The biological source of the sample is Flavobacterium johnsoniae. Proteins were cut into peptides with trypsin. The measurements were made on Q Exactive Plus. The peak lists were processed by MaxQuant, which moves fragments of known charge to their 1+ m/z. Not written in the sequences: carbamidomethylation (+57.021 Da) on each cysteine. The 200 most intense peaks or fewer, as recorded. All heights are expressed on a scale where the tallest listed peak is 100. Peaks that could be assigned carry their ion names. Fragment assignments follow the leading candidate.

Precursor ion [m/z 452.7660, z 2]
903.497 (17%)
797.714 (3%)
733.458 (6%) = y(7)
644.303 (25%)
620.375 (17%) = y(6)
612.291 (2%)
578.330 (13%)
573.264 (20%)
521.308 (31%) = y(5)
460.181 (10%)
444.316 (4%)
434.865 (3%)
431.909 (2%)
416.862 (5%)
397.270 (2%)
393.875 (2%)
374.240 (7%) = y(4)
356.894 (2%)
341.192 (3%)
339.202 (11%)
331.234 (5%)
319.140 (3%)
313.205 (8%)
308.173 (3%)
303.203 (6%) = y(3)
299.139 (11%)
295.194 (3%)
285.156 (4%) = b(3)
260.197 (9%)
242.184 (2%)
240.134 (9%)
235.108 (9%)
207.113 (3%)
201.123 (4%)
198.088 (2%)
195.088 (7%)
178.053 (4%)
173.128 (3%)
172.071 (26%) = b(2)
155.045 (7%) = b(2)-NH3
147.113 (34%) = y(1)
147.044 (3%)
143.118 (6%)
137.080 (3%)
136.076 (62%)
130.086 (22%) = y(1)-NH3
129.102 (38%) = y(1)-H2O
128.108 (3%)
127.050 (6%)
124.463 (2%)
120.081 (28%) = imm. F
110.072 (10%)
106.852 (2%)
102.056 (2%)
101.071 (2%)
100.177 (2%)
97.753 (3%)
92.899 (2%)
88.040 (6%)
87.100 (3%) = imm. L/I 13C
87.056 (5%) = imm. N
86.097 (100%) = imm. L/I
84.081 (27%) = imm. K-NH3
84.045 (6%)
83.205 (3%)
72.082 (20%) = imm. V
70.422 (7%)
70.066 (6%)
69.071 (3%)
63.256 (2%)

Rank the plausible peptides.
{"GNLVFAGVK": "firm"}

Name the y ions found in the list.
y1, y3, y4, y5, y6 and y7.

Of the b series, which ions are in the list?
b2 and b3.